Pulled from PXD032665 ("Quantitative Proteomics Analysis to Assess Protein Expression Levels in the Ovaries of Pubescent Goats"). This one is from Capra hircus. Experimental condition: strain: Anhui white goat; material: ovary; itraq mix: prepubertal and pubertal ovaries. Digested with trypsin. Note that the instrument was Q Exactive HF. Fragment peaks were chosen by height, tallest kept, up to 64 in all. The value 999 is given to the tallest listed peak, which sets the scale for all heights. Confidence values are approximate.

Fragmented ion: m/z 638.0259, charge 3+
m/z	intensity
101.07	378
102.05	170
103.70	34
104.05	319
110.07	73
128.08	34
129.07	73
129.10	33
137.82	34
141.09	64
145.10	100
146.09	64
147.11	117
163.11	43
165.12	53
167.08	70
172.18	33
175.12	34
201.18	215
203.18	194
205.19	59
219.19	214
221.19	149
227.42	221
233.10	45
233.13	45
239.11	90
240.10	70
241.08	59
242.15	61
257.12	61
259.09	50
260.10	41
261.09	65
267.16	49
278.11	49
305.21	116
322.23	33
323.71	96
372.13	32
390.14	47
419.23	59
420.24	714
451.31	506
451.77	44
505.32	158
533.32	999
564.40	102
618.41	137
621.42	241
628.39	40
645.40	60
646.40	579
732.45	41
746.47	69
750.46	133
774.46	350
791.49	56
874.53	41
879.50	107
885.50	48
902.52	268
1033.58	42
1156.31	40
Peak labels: 101.07 [imm(Q)], 102.05 [imm(E)], 104.05 [imm(M)], 241.08 [internal EE-H2O], 242.15 [internal LQ], 257.12 [internal QQ], 259.09 [internal EE], 260.10 [internal QM], 261.09 [internal ME], 305.21 [whole tag], 420.24 [b1], 451.31 [y1], 505.32 [a2], 533.32 [b2], 564.40 [y2], 618.41 [a3], 621.42 [y3], 628.39 [b3-H2O], 646.40 [b3], 732.45 [y4-H2O], 746.47 [a4], 750.46 [y4], 774.46 [b4], 879.50 [y5], 885.50 [b5-NH3], 902.52 [b5]
Putative peptide: (itraq8)-DLLQQMEEGLK(itraq8)
Estimated confidence: 99%
Modified residues: an iTRAQ 8-plex tag on the N-terminus and an iTRAQ 8-plex tag on K11
Formula: C69[13C]14H142N20[15N]2O26S
Theoretical neutral mass: 1911.0597 Da
Error: -2.0 ppm
Matched intensity: 67%
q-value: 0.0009
Residues whose order the peaks leave open: none